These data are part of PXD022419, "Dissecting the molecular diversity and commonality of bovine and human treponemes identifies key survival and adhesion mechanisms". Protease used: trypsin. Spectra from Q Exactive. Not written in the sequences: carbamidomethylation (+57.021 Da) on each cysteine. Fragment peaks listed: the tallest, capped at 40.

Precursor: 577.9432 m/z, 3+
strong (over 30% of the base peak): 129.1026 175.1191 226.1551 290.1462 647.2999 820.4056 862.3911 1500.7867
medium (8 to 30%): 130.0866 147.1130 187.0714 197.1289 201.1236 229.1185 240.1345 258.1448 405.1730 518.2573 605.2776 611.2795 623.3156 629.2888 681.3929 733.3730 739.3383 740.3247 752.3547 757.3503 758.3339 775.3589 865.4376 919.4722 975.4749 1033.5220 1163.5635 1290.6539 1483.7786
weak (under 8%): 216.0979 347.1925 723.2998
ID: QKENEQISQELDDR
Confidence: 0.99
PTMs: none; Monoisotopic mass: 1730.8071 Da; Intensity explained: 54%; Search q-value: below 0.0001; Observed mass: 1730.808 Da
Interpreted peaks: [(175.1191, "y(1)"), (201.1236, "int(IS)"), (216.0979, "int(SQ)"), (229.1185, "int(LD)"), (240.1345, "b(2)-NH3"), (258.1448, "int(KE)"), (290.1462, "y(2)"), (405.1730, "y(3)"), (518.2573, "y(4)"), (611.2795, "b(5)-H2O"), (629.2888, "b(5)"), (647.2999, "y(5)"), (739.3383, "b(6)-H2O"), (740.3247, "b(6)-NH3"), (757.3503, "b(6)"), (758.3339, "y(6)-NH3"), (775.3589, "y(6)"), (862.3911, "y(7)"), (975.4749, "y(8)")]